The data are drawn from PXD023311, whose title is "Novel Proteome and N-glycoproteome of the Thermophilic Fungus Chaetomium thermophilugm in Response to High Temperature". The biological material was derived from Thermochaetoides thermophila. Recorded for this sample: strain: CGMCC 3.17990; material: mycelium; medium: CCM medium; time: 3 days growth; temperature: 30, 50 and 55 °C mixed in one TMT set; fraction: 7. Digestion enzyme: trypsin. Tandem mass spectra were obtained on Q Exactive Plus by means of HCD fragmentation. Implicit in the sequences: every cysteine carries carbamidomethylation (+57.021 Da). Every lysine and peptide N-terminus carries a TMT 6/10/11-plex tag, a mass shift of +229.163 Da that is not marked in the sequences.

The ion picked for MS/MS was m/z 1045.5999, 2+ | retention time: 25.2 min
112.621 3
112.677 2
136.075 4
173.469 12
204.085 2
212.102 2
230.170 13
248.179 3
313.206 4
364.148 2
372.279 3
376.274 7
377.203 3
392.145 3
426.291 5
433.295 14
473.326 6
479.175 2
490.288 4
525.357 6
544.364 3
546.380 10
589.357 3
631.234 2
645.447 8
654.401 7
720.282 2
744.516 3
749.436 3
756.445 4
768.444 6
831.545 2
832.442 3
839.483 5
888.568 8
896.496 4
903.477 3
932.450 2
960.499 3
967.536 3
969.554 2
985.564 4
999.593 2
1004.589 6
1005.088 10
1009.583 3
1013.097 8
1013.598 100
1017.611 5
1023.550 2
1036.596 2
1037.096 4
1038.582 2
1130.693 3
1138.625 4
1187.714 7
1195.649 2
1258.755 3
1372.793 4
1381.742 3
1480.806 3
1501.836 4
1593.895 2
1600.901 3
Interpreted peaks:
376.27 → y1
433.30 → y2
546.38 → y3
645.45 → y4
744.52 → y5
831.55 → y6
888.57 → y7
1017.61 → y8
1130.69 → y9
1187.71 → y10
1258.76 → y11
1372.79 → y12
1501.84 → y13
1600.90 → y14
377.20 → b1
490.29 → b2
589.36 → b3
832.44 → b5
903.48 → b6
960.50 → b7
999.59 → y8-H2O
426.29 → b2-CH4SO
525.36 → b3-CH4SO
654.40 → b4-CH4SO
768.44 → b5-CH4SO
839.48 → b6-CH4SO
896.50 → b7-CH4SO
1009.58 → b8-CH4SO
1138.63 → b9-CH4SO
1195.65 → b10-CH4SO
1381.74 → b12-CH4SO
1480.81 → b13-CH4SO
1593.90 → b14-CH4SO
1013.60 → precursor-CH4SO^2+
1036.60 → precursor-H2O^2+
230.17 → intact tag
1037.10 → precursor-H2O^2+ isotope
Candidate sequences: {"M[+15.9949]IVENAGLEGSVVIGK": "99%"}
Elemental formula: C86[13C]8H162N20[15N]2O28S
Calculated mass: 2089.1859 Da
Precursor error: -0.3 ppm
Matched intensity: 73%
Backbone bonds with an ion: 15 of 15
Protein: Mitochondrial heat shock protein 60-like protein (CTHT_0006080, G0RYB3)
Location: 481-496
Organism: Chaetomium thermophilum
Observed mass: 2089.185 Da
Residues whose order the peaks leave open: none